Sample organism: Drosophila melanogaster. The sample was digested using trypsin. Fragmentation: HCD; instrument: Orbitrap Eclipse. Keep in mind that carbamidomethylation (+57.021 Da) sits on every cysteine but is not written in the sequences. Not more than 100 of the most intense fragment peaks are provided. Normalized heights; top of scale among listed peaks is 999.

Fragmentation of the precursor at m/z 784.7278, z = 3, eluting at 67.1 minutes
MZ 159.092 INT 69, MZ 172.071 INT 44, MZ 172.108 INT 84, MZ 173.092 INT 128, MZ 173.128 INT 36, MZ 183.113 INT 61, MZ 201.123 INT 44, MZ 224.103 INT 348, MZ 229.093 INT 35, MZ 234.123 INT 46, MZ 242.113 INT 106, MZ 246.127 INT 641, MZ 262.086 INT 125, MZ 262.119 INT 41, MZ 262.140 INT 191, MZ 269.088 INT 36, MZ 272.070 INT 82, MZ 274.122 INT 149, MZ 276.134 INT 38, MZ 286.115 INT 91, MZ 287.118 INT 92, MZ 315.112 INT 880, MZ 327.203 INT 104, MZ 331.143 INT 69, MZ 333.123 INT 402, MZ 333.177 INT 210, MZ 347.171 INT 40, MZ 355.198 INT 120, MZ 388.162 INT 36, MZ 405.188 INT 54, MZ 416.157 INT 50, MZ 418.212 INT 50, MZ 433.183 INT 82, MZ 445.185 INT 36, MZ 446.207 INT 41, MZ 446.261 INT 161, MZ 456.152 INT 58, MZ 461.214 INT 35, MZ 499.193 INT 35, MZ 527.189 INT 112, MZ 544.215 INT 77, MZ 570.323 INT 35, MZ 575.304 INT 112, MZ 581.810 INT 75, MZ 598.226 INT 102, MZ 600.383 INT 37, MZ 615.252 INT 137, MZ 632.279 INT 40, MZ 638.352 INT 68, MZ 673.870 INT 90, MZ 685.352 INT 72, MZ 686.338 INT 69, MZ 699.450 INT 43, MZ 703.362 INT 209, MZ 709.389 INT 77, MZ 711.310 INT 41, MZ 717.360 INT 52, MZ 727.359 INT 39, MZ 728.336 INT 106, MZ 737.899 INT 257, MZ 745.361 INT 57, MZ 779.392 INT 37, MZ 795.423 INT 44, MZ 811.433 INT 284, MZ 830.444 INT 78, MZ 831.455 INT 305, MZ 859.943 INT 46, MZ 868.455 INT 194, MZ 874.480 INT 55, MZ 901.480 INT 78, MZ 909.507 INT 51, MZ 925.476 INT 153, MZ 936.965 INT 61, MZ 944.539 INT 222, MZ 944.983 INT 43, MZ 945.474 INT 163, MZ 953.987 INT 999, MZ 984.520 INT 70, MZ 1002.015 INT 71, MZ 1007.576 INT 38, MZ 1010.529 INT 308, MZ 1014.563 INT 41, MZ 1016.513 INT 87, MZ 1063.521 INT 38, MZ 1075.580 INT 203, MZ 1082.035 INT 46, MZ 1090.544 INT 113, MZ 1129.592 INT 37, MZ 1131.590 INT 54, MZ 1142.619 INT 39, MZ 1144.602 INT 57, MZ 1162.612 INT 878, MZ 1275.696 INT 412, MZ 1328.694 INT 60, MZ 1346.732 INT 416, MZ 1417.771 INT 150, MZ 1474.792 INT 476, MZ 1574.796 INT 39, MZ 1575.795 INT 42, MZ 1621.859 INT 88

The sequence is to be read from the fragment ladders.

A neutral mass of 2351.162 Da follows from the precursor at m/z 784.7278 with charge 3+.

y-ion series, C-terminus onward, starting at 19.018 (water plus a proton):
y2 262.140: +243.122 = a gap, perhaps D + K, or R + S
y3 333.177: +71.037 = A
y4 446.261: +113.084 = L/I
y5 575.304: +129.043 = E
y6 703.362: +128.058 = Q
y7 831.455: +128.093 = K
y8 944.539: +113.084 = L/I
y9 1075.580: +131.041 = M
y10 1162.612: +87.032 = S
y11 1275.696: +113.084 = L/I
y12 1346.732: +71.036 = A
y13 1417.771: +71.039 = A
y14 1474.792: +57.021 = G
y15 1621.859: +147.067 = F
Last y -> MH+ (whole peptide): 730.31 = a gap, left open

b ions, from the N-terminus, starting at a proton (1.007):
b2 173.092: +172.085 = a gap, perhaps A + T
b3 333.123: +160.031 = C(+57.02)
b4 446.207: +113.084 = L/I

Across the two ladders, b 446.207 to the complement of y 1621.859: 285.11 = a gap, left open

These singly charged ions give only part of the sequence: (172.085 Da)CL(285.11 Da)FGAALSMLKQELA(243.122 Da). L stands for leucine or isoleucine, which have the same mass.

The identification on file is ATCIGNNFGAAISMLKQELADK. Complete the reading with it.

AT accounts for the 172.085 gap (calc. 172.085).
GNN accounts for the 285.11 gap (calc. 285.107).
DK accounts for the 243.122 gap (calc. 243.122).
Whole peptide: calculated 2351.161 Da, measured 2351.162.

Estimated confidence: 99%
Marked peaks: 953.99 y18^2+; 315.11 b3-H2O; 1162.61 y10; 246.13 internal CI-CO; 1474.79 y14; 1346.73 y12; 1275.70 y11; 333.12 b3; 1010.53 y19^2+; 831.46 y7; 811.43 y15^2+; 737.90 y14^2+; 944.54 y8; 333.18 y3; 703.36 y6; 1075.58 y9; 868.46 y16^2+; 262.14 y2; 945.47 y18-NH3^2+; 446.26 y4; 925.48 y17^2+; 1417.77 y13; 274.12 internal CI; 173.09 b2; 262.09 internal TC; 1090.54 y20^2+; 575.30 y5; 286.12 internal GNN; 673.87 y12^2+; 1621.86 y15; 433.18 internal GNNF; 709.39 y13^2+; 581.81 y10^2+; 685.35 y6-H2O; 1002.02 y19-NH3^2+; 686.34 y6-NH3; 331.14 internal CIG; 638.35 y11^2+; 183.11 internal IS-H2O; 1144.60 y10-H2O; 418.21 a4; 234.12 internal NF-CO; 859.94 y16-NH3^2+; 1082.04 y20-NH3^2+; 172.07 internal GN; 201.12 internal IS; 944.98 y18-H2O^2+; 446.21 b4; 262.12 internal NF; 347.17 internal FGAA; 276.13 internal FGA; 445.19 internal CIGN; 173.13 internal IS-CO; 229.09 internal NN